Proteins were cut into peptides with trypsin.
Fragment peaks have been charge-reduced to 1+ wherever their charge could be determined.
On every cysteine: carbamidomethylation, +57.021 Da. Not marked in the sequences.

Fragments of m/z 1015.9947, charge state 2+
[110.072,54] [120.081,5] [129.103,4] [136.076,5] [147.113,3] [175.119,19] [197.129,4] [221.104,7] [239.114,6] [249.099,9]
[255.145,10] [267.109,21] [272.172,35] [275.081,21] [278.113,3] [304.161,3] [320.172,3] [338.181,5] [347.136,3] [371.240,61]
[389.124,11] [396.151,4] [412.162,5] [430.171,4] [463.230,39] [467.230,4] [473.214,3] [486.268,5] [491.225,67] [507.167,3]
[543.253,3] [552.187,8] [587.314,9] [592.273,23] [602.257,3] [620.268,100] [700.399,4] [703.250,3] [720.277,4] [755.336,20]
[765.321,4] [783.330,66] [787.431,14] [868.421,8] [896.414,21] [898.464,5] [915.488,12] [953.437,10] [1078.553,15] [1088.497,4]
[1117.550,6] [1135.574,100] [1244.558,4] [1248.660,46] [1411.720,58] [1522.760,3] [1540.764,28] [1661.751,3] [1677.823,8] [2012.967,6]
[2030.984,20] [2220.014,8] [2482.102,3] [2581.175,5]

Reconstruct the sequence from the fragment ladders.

Precursor m/z 1015.9947, charge 2+, neutral mass 2029.975 Da.

Start at 19.018 (water plus a proton) and follow the y series from the C-terminus:
y1 175.119: +156.101 = R
y2 272.172: +97.053 = P
y3 371.240: +99.068 = V
y4 486.268: +115.028 = D
y5 587.314: +101.046 = T
y6 700.399: +113.085 = L/I
y7 787.431: +87.032 = S
y8 915.488: +128.057 = Q
y9 1078.553: +163.065 = Y
y10 1135.574: +57.021 = G
y11 1248.660: +113.086 = L/I
y12 1411.720: +163.060 = Y
y13 1540.764: +129.044 = E
y14 1677.823: +137.059 = H
From the last y ion to the intact peptide (MH+): 353.16 = a stretch that the mass alone does not identify

With a proton (1.007) as the starting point, the b ladder from the N-terminus reads:
b? 491.225: +490.218 = a stretch that the mass alone does not identify
b? 620.268: +129.043 = E
b? 783.330: +163.062 = Y
b? 896.414: +113.084 = L/I
b? 953.437: +57.023 = G
b? 1244.558: +291.121 = a gap (could be Q + Y, in either order)

Putting the steps together: {353.16}HEYLGYQSLTDVPR. This is not a full sequence. Leu and Ile weigh the same, so both are written L.

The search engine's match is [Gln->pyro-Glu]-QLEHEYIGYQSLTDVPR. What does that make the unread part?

- [Gln->pyro-Glu]-QLE: calculated 353.159, observed 353.16
Calculated mass 2029.975 Da; observed 2029.975 Da.

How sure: 99%
Fragment ions: y1+ (175.119); y2+ (272.172); y3+ (371.240); y4+ (486.268); y5+ (587.314); y6+ (700.399); y7+ (787.431); y8+ (915.488); y9+ (1078.553); y10+ (1135.574); y11+ (1248.660); y12+ (1411.720); y13+ (1540.764); y14+ (1677.823); b4+ (491.225); b5+ (620.268); b6+ (783.330); b7+ (896.414); b8+ (953.437); b10+ (1244.558); y2-NH3+ (255.145); y8-NH3+ (898.464); y13-H2O+ (1522.760); b4-H2O+ (473.214); b5-H2O+ (602.257); b6-H2O+ (765.321); a2+ (197.129); a4+ (463.230); a5+ (592.273); a6+ (755.336); a7+ (868.421); parent+ (2030.984); internal EH-CO (239.114); internal EH-H2O (249.099); internal EH (267.109); internal EHE (396.151); internal HEY-H2O (412.162); internal HEY (430.171); internal HEYI (543.253); Imm-H (110.072); Imm-Y (136.076)